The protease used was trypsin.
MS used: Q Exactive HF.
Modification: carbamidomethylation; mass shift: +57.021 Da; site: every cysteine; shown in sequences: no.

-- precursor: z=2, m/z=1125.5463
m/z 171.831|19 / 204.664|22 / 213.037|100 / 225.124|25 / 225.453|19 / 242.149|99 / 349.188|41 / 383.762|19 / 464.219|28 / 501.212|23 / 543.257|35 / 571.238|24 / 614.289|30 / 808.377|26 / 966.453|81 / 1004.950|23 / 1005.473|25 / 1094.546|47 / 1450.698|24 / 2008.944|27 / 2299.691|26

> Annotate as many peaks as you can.
y(3): 349.19
y(4): 464.22
y(7): 808.38
y(9): 966.45
y(10): 1094.55
y(13): 1450.70
y(17): 2008.94
b(2): 242.15
b(4): 543.26
b(5): 614.29
b(2)-NH3: 225.12

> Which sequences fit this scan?
AK[Acetyl]WDAWNELKGTSKEDAMK 95%

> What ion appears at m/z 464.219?
What appears at m/z 464.219 is y(4), namely the last 4 residues (DAMK), charge 1+.